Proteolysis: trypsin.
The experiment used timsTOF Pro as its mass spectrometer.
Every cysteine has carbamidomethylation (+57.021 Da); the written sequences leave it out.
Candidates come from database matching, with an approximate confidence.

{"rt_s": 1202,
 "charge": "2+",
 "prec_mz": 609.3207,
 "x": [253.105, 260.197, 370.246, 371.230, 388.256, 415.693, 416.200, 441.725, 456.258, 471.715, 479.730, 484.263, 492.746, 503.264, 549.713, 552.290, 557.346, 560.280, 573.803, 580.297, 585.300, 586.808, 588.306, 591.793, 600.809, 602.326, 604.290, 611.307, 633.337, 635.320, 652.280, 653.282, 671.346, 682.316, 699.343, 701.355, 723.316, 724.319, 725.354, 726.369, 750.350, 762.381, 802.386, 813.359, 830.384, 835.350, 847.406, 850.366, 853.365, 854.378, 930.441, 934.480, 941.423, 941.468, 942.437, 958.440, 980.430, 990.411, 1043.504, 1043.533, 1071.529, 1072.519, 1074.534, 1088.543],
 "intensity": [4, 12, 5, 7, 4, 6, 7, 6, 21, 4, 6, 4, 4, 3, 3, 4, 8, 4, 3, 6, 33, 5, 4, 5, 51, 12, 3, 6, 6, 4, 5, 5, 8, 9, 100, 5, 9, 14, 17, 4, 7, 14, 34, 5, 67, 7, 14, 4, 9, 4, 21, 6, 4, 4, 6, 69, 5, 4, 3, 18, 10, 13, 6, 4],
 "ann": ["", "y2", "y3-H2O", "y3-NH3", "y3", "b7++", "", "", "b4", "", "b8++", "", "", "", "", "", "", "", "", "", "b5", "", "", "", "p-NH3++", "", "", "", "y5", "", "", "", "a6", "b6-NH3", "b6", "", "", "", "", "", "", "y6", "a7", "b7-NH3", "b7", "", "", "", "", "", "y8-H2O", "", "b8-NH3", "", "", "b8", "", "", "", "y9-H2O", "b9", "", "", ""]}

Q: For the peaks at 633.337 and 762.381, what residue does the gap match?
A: That is a gap of 129.044, so it matches glutamate (E) (residue mass 129.043).

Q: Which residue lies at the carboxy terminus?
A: K, lysine.

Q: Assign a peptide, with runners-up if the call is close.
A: {"RLADENMQLK": "confident, 99%"}

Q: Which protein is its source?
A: Uncharacterized protein (XAT740_LOCUS26409, A0A815A3L9, Adineta ricciae), residues 494 to 503 (not unique: other genes encoding it, 2).

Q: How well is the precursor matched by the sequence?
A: A theoretical m/z of 609.3190 puts the error at +2.8 ppm.

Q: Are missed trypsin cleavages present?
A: 1, namely after R1.